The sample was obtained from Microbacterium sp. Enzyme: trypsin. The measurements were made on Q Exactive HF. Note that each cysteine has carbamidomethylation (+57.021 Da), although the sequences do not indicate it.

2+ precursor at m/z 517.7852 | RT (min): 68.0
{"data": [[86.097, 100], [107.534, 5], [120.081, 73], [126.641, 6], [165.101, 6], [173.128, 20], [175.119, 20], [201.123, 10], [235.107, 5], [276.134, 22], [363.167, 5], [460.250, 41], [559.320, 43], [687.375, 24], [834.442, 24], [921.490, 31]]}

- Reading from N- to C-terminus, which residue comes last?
  R, arginine.

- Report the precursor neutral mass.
  Neutral mass: 1033.556 Da; formula: (m/z − 1.00728) × 2.

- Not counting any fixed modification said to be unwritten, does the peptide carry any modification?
  No, nothing to report.

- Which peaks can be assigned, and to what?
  [(86.097, "immonium L/I"), (120.081, "immonium F"), (173.128, "a2"), (175.119, "y1"), (201.123, "b2"), (235.107, "internal SF"), (276.134, "internal FQ"), (363.167, "internal SFQ"), (460.250, "y4"), (559.320, "y5"), (687.375, "y6"), (834.442, "y7"), (921.490, "y8")]

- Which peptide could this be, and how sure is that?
  ISFQVGVER
P(correct): 99%

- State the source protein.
  Large ribosomal subunit protein bL19 (rplS, A0A4Y4B2M0, Microbacterium maritypicum), residues 69 to 77.